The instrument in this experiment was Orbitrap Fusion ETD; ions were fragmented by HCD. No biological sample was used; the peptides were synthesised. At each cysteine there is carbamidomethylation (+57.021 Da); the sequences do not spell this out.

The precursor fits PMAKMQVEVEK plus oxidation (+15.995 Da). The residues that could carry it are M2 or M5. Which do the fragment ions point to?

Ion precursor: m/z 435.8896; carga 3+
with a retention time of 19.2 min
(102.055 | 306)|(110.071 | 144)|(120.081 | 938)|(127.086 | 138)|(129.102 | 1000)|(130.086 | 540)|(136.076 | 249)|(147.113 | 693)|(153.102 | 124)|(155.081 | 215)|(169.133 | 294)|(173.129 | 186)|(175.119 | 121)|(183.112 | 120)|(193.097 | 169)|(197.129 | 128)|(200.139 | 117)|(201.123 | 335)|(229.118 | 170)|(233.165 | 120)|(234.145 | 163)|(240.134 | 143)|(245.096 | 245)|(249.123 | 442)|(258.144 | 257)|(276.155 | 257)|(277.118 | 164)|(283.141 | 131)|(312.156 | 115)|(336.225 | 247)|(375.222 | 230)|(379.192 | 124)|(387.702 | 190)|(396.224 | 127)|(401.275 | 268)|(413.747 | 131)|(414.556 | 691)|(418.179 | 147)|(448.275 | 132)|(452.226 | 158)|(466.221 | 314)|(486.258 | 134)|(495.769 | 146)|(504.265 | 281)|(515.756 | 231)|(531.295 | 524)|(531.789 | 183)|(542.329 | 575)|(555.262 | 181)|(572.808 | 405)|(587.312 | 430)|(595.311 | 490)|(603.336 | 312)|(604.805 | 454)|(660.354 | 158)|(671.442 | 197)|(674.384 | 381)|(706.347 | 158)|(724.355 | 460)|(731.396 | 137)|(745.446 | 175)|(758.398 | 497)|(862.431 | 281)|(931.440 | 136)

The answer is M2, corresponding to PM(ox)AKMQVEVEK. Ion(s) b2 at 245.096, y8++ at 495.769 and y7 at 862.431: match for M2, no match for M5.

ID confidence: very high
Interpreted peaks:
129.102,y1-H2O
147.113,y1
414.556,parent-CH4SO+++
130.086,y1-NH3
604.805,y10++
572.808,y10-CH4SO++
466.221,b8++
603.336,y5
102.055,immonium E
504.265,y4
862.431,y7
258.144,y2-H2O
276.155,y2
245.096,b2
515.756,b9++
375.222,y3
495.769,y8++
731.396,y6
931.440,b8
486.258,y4-H2O